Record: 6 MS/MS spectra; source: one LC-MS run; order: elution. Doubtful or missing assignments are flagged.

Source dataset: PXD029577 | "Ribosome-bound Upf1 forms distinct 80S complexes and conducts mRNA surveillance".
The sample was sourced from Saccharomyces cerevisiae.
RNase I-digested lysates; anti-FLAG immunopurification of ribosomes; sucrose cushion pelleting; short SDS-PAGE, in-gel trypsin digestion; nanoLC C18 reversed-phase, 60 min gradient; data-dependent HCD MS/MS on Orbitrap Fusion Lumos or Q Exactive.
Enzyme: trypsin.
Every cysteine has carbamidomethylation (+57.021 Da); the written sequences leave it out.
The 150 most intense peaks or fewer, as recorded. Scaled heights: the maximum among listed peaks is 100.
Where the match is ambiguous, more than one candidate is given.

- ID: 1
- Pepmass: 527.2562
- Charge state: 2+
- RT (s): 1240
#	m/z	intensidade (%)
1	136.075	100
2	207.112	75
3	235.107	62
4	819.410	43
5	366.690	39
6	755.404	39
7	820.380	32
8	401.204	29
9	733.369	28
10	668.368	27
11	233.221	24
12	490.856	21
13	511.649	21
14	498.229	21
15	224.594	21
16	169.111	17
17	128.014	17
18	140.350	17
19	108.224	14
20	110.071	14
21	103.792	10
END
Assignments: no ion series assigned
Sequence: not identified

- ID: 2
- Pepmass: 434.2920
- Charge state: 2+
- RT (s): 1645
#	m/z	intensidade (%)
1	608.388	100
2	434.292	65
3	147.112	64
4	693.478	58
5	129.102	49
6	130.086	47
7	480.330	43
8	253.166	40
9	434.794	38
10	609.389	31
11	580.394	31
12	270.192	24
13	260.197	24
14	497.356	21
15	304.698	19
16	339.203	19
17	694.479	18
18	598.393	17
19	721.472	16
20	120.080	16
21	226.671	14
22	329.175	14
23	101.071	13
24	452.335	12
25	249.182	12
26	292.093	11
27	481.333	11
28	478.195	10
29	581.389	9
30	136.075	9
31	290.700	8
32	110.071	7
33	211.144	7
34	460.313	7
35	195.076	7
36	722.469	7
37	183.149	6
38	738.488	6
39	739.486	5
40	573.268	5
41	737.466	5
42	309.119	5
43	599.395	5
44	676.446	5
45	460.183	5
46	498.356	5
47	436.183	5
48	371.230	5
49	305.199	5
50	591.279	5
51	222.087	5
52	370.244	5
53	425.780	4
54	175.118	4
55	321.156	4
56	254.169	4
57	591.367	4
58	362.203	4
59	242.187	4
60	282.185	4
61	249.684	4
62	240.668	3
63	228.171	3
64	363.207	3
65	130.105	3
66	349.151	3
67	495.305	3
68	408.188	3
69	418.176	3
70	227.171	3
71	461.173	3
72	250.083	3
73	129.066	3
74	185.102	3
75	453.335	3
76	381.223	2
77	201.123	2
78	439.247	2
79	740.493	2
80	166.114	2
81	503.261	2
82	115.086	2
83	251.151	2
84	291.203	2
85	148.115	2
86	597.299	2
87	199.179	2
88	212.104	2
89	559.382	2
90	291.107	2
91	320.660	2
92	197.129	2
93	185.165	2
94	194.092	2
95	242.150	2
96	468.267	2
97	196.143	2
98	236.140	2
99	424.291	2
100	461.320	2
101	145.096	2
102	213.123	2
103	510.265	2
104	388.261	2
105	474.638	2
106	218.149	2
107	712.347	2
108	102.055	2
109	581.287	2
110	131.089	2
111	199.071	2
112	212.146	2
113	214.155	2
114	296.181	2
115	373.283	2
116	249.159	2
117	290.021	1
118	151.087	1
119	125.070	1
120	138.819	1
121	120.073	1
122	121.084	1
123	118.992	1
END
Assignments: no ion series assigned
Sequence: unknown

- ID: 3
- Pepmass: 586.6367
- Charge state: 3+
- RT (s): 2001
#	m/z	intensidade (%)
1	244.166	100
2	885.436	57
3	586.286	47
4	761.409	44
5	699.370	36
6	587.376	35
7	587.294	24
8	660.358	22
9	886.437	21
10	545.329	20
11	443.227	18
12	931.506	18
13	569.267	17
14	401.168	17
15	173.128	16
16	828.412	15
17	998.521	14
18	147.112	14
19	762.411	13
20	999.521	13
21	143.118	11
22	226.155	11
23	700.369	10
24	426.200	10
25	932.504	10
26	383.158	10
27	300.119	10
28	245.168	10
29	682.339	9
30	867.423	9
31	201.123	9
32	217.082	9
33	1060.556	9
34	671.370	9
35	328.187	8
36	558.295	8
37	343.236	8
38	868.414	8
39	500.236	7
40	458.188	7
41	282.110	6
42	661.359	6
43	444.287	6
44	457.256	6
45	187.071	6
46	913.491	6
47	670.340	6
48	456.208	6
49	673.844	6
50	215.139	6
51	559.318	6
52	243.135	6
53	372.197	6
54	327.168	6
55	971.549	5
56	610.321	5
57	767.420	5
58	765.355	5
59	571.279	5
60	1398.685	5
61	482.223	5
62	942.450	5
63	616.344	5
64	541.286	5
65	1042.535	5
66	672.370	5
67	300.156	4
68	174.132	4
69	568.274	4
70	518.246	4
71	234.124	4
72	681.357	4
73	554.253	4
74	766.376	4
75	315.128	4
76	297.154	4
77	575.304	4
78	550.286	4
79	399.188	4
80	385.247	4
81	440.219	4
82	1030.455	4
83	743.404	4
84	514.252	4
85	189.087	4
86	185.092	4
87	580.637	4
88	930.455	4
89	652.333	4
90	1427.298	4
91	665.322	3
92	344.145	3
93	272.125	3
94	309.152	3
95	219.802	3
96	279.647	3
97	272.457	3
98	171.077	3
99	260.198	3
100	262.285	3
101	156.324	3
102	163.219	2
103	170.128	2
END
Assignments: no ion series assigned
Sequence: no reliable match

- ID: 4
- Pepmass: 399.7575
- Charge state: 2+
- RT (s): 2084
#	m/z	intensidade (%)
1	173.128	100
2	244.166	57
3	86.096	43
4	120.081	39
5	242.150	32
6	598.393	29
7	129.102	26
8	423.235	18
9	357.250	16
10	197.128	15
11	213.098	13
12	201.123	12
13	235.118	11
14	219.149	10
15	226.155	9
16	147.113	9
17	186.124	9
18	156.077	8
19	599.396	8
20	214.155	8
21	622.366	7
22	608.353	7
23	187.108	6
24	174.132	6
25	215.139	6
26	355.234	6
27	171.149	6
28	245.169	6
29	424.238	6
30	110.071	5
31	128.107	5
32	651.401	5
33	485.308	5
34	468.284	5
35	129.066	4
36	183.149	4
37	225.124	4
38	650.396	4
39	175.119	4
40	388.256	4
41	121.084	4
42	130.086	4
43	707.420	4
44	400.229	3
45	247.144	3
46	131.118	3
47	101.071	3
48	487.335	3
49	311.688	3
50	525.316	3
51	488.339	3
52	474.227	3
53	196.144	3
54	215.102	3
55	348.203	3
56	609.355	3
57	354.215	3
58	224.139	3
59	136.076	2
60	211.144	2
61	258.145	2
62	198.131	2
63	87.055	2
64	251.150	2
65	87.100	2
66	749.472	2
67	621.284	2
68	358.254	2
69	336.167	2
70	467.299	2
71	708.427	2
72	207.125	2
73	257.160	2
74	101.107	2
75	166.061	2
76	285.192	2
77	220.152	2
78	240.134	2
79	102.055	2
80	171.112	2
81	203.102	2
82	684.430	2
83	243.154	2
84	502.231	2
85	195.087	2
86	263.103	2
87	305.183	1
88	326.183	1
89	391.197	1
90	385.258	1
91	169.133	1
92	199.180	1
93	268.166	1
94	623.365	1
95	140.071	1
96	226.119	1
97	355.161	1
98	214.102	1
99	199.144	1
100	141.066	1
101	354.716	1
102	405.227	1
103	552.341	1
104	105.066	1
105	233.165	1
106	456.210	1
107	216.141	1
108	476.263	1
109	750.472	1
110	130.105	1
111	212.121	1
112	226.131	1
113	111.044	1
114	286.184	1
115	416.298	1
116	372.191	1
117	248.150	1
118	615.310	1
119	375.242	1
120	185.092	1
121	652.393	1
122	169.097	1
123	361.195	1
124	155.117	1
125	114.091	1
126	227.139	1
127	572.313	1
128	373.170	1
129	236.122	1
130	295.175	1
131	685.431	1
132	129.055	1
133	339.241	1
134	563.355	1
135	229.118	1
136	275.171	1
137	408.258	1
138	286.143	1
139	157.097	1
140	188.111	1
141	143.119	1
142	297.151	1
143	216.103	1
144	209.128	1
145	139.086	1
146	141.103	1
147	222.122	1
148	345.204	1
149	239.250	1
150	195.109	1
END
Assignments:
* 147.113 = y1
* 244.166 = y2
* 357.250 = y3
* 485.308 = y4
* 598.393 = y5
* 201.123 = b2
* 129.102 = y1-H2O
* 130.086 = y1-NH3
* 226.155 = y2-H2O
* 227.139 = y2-NH3
* 339.241 = y3-H2O
* 467.299 = y4-H2O
* 468.284 = y4-NH3
* 173.128 = a2
* 183.149 = int. LP-CO
* 211.144 = int. LP
* 214.155 = int. LQ-CO
* 242.150 = int. LQ
* 355.234 = int. ILQ
* 86.096 = L/I immonium
* 101.071 = Q immonium
* 101.107 = K immonium
* 87.100 = L/I immonium isotope
* 130.105 = y1-H2O isotope
* 174.132 = a2 isotope
* 243.154 = int. LQ isotope
* 245.169 = y2 isotope
* 358.254 = y3 isotope
* 599.396 = y5 isotope
Sequence: SILQLPK, probability 0.75
Likely also present: KTVTSLDVVYALKR [z=4] - y1 175.119, y3 416.298, y4 487.335, y5 650.396, y6 749.472

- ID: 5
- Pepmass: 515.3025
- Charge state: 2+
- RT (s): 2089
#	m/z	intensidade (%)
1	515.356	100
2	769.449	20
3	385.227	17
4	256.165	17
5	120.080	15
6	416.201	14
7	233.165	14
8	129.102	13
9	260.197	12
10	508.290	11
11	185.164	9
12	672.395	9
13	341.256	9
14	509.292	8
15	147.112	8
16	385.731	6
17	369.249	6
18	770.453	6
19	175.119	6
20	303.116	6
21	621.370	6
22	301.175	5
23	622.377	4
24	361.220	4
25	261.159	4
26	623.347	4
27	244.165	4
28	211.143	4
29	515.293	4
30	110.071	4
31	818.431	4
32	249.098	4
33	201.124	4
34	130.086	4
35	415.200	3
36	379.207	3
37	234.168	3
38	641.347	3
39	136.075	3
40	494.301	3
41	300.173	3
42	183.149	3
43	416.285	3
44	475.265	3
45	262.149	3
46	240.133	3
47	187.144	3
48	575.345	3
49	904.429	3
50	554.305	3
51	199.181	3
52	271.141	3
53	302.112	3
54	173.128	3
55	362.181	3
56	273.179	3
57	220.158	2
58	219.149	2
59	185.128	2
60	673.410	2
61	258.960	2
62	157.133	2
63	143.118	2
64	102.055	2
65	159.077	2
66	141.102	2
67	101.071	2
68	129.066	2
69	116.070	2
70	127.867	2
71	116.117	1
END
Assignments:
* 147.112 = y1
* 575.345 = y5
* 672.395 = y6
* 769.449 = y7
* 385.227 = y7++
* 261.159 = b2
* 129.102 = y1-H2O
* 130.086 = y1-NH3
* 623.347 = b6-H2O
* 233.165 = a2
* 494.301 = int. PPSVI
* 102.055 = E immonium
* 120.080 = F immonium
* 234.168 = a2 isotope
* 385.731 = y7++ isotope
* 770.453 = y7 isotope
Sequence: IFPPSVIEK, probability 0.55

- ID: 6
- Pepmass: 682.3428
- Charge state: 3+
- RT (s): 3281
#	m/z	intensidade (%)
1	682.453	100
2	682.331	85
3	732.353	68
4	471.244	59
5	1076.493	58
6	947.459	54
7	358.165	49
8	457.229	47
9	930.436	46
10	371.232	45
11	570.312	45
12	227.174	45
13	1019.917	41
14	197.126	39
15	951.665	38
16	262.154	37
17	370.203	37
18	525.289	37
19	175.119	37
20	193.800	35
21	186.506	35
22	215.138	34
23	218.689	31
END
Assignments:
* 175.119 = y1
* 262.154 = y2
* 732.353 = y6
* 947.459 = y8
* 1076.493 = y9
* 358.165 = y6-NH3++
* 930.436 = y8-NH3
Sequence: GLENILSEIENTNDLQSR, probability 0.80; alternatively ALENVLSEIENTNDLQSR, probability 0.10